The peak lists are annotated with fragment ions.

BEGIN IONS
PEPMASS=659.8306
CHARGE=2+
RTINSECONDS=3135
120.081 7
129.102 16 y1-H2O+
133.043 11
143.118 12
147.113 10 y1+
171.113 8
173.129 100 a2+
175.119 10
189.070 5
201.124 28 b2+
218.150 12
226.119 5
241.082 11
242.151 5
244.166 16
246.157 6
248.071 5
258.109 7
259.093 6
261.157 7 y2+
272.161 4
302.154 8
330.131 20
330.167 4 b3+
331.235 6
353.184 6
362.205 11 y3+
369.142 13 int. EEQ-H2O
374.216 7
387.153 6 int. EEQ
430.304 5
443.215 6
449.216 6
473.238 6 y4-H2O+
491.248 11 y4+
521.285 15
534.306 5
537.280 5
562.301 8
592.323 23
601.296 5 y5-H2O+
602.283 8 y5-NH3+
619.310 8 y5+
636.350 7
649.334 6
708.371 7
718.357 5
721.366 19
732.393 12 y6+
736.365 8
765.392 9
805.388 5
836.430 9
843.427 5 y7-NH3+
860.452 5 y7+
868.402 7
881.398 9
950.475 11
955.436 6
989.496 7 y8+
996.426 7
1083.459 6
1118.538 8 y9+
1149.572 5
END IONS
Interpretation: SIEEQLQETNK, probability 99%
Theoretical neutral mass: 1317.6412 Da
Error: +4.1 ppm
Explained intensity: 42%
Bond coverage: 9 of 10
Source protein: Lipoprotein (HMPREF0397_0096, D5RA61)
Location: 249-259
Protein's organism: Fusobacterium nucleatum
Neutral mass: 1317.647 Da
Stretches of unproven order: S1-I2

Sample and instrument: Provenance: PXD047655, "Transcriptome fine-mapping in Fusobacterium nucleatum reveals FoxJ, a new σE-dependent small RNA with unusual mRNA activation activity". The biological material was derived from Fusobacterium nucleatum subsp. nucleatum ATCC 23726. Recorded for this sample: strain: ATCC 23726; material: cells; genome: NZ_CP028109.1. Proteolysis: trypsin. Acquisition: HCD on Orbitrap Fusion.